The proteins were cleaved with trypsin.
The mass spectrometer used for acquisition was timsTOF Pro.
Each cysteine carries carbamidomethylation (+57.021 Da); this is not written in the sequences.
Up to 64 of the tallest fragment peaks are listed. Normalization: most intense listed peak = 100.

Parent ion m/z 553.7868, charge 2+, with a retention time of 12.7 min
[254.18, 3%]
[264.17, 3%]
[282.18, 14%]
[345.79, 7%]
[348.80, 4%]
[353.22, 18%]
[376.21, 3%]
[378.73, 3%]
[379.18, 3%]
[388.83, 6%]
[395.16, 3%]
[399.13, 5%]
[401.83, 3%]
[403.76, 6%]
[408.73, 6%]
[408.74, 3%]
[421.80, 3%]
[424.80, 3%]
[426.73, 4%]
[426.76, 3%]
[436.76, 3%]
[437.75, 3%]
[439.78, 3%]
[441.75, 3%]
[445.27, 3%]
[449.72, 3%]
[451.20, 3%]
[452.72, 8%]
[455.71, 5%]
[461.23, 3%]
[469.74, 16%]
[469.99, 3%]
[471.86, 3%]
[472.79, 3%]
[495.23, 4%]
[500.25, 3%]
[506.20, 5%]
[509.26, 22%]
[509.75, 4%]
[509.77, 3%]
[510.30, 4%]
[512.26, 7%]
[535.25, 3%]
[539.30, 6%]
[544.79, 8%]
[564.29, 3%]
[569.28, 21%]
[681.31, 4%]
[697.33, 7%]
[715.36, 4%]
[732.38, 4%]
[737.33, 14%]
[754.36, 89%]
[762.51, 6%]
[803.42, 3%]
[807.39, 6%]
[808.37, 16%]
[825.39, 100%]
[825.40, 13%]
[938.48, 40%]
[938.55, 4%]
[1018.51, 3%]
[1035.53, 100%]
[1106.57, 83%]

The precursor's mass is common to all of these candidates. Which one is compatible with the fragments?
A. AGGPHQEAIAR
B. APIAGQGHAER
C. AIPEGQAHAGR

B; APIAGQGHAER. Compare the matched b and y ions: 1 for A, 12 for B and 3 for C.

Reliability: 0.99
Interpreted peaks: 512.26: y4+; 569.28: y5+; 697.33: y6+; 754.36: y7+; 825.39: y8+; 938.48: y9+; 469.74: y9++; 1035.53: y10+; 282.18: b3+; 353.22: b4+; 732.38: b8+; 803.42: b9+; 495.23: y4-NH3+; 737.33: y7-NH3+; 807.39: y8-H2O+; 808.37: y8-NH3+; 461.23: y9-NH3++; 1018.51: y10-NH3+; 509.26: y10-H2O++; 509.75: y10-NH3++; 264.17: b3-H2O+; 715.36: b8-NH3+; 544.79: prec-H2O++; 1106.57: prec+